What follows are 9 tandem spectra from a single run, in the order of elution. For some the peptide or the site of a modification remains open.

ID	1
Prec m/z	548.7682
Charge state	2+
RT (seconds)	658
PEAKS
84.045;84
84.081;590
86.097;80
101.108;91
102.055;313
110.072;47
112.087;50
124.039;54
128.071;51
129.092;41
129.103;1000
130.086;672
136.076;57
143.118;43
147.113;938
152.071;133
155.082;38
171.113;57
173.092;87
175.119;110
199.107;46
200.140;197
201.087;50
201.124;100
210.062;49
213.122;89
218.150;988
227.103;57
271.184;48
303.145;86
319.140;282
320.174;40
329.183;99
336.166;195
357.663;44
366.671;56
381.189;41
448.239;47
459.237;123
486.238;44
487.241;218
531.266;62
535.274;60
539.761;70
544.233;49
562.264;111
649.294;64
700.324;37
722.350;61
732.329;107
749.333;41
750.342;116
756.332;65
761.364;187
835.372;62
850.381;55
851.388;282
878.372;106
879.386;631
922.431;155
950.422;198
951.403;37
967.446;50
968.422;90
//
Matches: no reliable match

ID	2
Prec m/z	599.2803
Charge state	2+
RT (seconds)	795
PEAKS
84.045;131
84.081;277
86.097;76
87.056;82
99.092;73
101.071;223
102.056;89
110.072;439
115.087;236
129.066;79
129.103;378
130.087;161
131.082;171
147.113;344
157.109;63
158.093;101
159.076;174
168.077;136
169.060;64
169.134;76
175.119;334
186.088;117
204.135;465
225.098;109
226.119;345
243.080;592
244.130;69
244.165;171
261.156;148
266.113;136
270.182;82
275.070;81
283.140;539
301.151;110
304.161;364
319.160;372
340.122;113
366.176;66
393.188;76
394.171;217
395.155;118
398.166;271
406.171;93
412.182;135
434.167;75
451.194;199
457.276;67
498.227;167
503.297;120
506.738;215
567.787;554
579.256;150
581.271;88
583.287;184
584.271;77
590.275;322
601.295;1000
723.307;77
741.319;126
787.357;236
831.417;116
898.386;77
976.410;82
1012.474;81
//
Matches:
1) QGPQGEPGQN(deam)GK	99%
Elemental formula: C48H76N16O20; Share of listed intensity explained: 58%; Bonds covered: 7 of 11; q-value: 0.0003; Source protein: Nematode cuticle collagen N-terminal domain-containing protein (col-138, A3QM98)
What each peak is:
- 601.295: y6
- 283.140: b3
- 204.135: y2
- 129.103: y1-H2O
- 319.160: y3
- 226.119: int(PQ)
- 147.113: y1
- 590.275: prec-H2O++
- 84.081: imm. K-NH3
- 398.166: int(PGQN(deam))
- 787.357: y8
- 101.071: a1
- 394.171: b4-NH3
- 506.738: y10++
- 451.194: b5-NH3
- 498.227: y10-NH3++
- 130.087: y1-NH3
- 579.256: b6-H2O
- 266.113: b3-NH3
- 168.077: b2-H2O
- 412.182: int(PQGE)
- 84.045: imm. E-H2O
- 186.088: b2
- 301.151: y6++
- 158.093: a2
- 102.056: imm. E
- 976.410: b10-H2O
- 1012.474: y10
- 584.271: y6-NH3
- 898.386: y9-NH3
- 393.188: b4-H2O
- 169.060: b2-NH3

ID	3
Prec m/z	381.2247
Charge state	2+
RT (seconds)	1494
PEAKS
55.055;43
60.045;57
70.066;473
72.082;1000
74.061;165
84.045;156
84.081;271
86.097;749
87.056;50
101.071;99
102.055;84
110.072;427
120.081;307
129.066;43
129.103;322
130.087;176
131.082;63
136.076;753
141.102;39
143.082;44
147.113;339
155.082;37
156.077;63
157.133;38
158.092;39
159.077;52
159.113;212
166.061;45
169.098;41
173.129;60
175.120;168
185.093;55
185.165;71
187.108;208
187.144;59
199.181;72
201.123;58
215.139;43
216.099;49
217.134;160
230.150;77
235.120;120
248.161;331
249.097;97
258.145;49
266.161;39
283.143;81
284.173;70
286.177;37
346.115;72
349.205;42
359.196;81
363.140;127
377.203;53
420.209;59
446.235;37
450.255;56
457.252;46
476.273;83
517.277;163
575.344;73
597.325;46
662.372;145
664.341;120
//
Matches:
1) VSVVETK	99%
Elemental formula: C33H60N8O12; Share of listed intensity explained: 43%; Bonds covered: 6 of 6; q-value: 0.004; Source protein: ABC transmembrane type-1 domain-containing protein (haf-3, O17895)
What each peak is:
- 72.082: imm. V
- 147.113: y1
- 248.161: y2
- 129.103: y1-H2O
- 84.081: imm. K-NH3
- 159.113: a2
- 187.108: b2
- 130.087: y1-NH3
- 74.061: imm. T
- 84.045: imm. E-H2O
- 662.372: y6
- 102.055: imm. E
- 476.273: y4
- 359.196: y3-H2O
- 230.150: y2-H2O
- 575.344: y5
- 60.045: imm. S
- 377.203: y3
- 597.325: b6-H2O
- 169.098: b2-H2O
- 286.177: b3

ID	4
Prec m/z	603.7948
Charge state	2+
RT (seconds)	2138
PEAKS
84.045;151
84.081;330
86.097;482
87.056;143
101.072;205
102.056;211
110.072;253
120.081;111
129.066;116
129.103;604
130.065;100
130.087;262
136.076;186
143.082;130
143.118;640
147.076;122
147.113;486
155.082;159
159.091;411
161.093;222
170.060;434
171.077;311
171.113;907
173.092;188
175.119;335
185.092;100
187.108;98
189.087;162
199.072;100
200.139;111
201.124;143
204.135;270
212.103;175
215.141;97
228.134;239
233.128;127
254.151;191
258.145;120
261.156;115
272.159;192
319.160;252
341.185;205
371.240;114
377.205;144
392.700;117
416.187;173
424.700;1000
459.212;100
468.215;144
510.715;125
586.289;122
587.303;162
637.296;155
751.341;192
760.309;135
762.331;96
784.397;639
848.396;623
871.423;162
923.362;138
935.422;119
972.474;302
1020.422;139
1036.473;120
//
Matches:
1) VATSPNSDM(ox)LR	99%
Elemental formula: C48H83N15O19S; Share of listed intensity explained: 46%; Bonds covered: 6 of 10; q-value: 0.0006; Source protein: Isocitrate dehydrogenase [NAD] subunit, mitochondrial (idhg-1, Q20049)
What each peak is:
- 424.700: y7++
- 171.113: b2
- 143.118: a2
- 784.397: y7-CH4SO
- 848.396: y7
- 86.097: imm. L/I
- 175.119: y1
- 972.474: y9-CH4SO
- 341.185: b4-H2O
- 751.341: y6
- 272.159: b3
- 254.151: b3-H2O
- 416.187: y7-NH3++
- 871.423: y8-CH4SO
- 637.296: y5
- 468.215: y8++
- 87.056: imm. N
- 1036.473: y9
- 935.422: y8
- 392.700: y7-CH4SO++
- 371.240: y3-CH4SO
- 459.212: y8-H2O++

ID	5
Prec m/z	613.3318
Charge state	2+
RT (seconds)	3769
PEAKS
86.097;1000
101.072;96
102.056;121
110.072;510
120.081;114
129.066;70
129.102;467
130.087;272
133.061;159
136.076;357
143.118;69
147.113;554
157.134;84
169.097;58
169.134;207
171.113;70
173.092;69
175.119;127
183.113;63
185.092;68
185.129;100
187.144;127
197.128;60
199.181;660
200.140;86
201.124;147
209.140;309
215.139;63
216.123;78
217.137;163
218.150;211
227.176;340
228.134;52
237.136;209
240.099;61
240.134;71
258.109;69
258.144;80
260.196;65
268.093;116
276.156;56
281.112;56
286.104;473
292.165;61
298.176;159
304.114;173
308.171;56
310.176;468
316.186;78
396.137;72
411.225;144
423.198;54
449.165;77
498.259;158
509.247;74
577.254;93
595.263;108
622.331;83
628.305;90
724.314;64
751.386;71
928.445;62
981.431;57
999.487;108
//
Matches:
1) LLATQAHLGSTN	35%
2) something unlisted	65%
What each peak is:
- 86.097: imm. L/I
- 199.181: a2
- 110.072: imm. H
- 227.176: b2
- 304.114: y3-NH3
- 133.061: y1
- 999.487: y10
- 101.072: imm. Q
- 628.305: y6
- 258.144: int(LGS)
- 240.134: int(LGS-H2O)
- 928.445: y9
- 308.171: int(HLG)

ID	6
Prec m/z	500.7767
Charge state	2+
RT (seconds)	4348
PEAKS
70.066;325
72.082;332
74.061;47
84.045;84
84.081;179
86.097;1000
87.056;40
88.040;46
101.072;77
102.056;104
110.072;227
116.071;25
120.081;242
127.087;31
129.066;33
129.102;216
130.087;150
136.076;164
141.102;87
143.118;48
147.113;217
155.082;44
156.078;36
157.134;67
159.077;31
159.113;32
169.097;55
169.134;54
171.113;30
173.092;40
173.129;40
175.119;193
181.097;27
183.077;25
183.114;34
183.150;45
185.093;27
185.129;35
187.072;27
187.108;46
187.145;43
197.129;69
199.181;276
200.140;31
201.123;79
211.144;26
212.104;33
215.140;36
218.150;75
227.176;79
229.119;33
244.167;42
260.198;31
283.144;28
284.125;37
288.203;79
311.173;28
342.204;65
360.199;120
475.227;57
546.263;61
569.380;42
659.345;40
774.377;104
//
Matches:
1) LLDLAN(deam)GQR	85%
2) something unlisted	15%
Elemental formula: C42H73N13O15; Share of listed intensity explained: 36%; Bonds covered: 6 of 8; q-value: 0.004; Source protein: Phospholipid/glycerol acyltransferase domain-containing protein (acl-14, A0A486WXW2)
What each peak is:
- 86.097: imm. L/I
- 199.181: a2
- 175.119: y1
- 360.199: y3
- 774.377: y7
- 84.045: imm. Q-NH3
- 227.176: b2
- 101.072: imm. Q
- 342.204: b3
- 546.263: y5
- 475.227: y4
- 88.040: imm. D
- 659.345: y6

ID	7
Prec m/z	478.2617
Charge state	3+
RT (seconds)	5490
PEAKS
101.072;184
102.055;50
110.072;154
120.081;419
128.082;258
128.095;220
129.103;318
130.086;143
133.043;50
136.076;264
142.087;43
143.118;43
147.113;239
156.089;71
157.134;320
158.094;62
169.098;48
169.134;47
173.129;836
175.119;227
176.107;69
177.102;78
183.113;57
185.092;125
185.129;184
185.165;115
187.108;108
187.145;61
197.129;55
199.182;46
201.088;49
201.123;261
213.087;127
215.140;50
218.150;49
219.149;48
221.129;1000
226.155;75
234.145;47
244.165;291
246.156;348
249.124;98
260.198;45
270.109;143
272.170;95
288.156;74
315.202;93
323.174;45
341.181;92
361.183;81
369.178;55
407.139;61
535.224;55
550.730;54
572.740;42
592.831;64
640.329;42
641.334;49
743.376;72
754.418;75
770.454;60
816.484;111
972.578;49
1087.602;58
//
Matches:
1) TFPDGVTK(cm)TIAPK	70%
2) something unlisted	30%
What each peak is:
- 221.129: a2
- 120.081: imm. F
- 129.103: y1-H2O
- 244.165: y2
- 147.113: y1
- 270.109: int(PDG)
- 130.086: y1-NH3
- 816.484: y7
- 249.124: b2
- 315.202: y3
- 226.155: y2-H2O
- 592.831: y11++
- 1087.602: y10
- 369.178: int(PDGV)
- 972.578: y9

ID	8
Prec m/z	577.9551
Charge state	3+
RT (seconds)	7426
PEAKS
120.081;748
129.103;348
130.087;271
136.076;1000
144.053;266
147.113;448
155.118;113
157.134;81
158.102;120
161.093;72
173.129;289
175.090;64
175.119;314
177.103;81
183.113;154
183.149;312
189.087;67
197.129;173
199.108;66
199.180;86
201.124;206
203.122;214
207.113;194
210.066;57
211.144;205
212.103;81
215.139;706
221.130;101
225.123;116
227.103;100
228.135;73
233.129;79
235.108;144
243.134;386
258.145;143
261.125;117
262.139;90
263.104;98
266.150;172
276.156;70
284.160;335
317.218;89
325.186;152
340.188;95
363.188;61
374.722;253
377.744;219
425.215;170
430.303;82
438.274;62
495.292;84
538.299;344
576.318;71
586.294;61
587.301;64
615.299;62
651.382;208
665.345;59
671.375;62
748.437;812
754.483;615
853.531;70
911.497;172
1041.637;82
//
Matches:
1) MVTDLHDMLALQTDK with an M+1 precursor	65%
2) EIIFQAHIEEMNEK with an M+1 precursor	10%
3) something unlisted	25%
The fragments do not clearly separate these candidates.
What each peak is for the leading candidate:
- 147.113: y1
- 129.103: y1-H2O
- 130.087: y1-NH3
- 203.122: a2
- 262.139: y2
- 587.301: y5-NH3
- 363.188: y3
- 586.294: y10++

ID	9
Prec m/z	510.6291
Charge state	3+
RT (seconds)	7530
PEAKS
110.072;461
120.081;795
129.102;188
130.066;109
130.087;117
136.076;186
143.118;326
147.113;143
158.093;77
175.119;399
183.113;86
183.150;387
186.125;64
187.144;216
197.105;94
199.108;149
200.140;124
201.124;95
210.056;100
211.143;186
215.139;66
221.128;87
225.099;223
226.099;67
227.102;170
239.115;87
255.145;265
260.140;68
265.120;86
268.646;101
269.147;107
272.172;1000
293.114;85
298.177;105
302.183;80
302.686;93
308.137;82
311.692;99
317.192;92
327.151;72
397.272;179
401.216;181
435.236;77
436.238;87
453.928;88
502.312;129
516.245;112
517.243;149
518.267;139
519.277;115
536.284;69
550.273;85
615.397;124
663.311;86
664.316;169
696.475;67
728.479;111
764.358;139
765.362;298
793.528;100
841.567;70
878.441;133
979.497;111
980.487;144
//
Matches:
1) GIPEYELLIK(cam)AAR	40%
2) something unlisted	60%
What each peak is:
- 175.119: y1
- 143.118: a2
- 136.076: imm. Y
- 502.312: y4
- 615.397: y5
- 728.479: y6
- 317.192: y3
- 453.928: y11+++
- 158.093: y1-NH3
- 841.567: y7

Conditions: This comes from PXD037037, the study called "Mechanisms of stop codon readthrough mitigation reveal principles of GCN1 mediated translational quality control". The study covers Caenorhabditis elegans and Homo sapiens. Worm lysates were used for GFP-Trap or UV-crosslinked biotinylated-probe mRNA pull-down. Bound proteins were digested on-bead with the iST kit (trypsin) and measured label-free on a Q Exactive HF. Peptides were produced with trypsin as the protease. Spectra were recorded on Q Exactive HF using HCD fragmentation.